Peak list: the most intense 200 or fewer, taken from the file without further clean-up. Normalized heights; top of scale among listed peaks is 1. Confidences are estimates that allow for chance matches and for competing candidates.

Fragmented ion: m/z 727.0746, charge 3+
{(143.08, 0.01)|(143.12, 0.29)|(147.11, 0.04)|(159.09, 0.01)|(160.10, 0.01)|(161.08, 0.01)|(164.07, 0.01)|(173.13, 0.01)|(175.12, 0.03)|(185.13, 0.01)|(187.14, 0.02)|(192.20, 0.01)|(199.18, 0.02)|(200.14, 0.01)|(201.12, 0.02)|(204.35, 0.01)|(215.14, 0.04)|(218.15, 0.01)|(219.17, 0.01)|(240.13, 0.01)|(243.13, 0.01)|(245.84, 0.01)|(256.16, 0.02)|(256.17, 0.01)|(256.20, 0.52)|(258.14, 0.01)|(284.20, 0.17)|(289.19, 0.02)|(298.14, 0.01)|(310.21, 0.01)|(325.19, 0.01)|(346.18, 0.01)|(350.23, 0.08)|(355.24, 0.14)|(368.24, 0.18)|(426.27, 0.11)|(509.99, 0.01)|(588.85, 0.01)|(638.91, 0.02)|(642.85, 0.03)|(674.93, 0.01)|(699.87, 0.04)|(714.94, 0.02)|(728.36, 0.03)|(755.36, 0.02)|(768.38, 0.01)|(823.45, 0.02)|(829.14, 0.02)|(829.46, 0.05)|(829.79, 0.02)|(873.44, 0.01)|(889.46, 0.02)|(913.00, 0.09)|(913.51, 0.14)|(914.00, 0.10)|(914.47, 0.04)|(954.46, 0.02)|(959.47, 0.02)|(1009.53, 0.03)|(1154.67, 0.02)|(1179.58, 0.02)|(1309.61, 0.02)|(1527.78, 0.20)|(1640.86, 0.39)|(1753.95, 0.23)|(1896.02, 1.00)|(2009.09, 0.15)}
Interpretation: [Carbamidomethyl]-LLAALLEDEGGSGRPLLQAAK
ID confidence: 0.75
Also possible: nothing close
Neutral mass: 2178.202 Da
Fragment ions: 143.08: internal AA; 143.12: a1+; 147.11: y1+; 185.13: internal LA; 200.14: y2-H2O+; 201.12: y2-NH3+; 215.14: internal LE-CO; 218.15: y2+; 243.13: internal LE; 256.16: internal LAA; 256.20: a2+; 284.20: b2+; 289.19: y3+; 355.24: b3+; 426.27: b4+; 699.87: y14++; 913.00: y18++; 1154.67: y12+; 1527.78: y15+; 1640.86: y16+; 1753.95: y17+; 1896.02: y19+; 2009.09: y20+

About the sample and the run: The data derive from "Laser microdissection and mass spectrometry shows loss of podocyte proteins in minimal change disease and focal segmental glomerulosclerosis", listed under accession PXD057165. Source species: Homo sapiens. Experimental condition: material: kidney glomeruli (laser-microdissected, FFPE biopsy); clinical group: control (time zero kidney transplant). Digest: trypsin. The instrument was Q Exactive.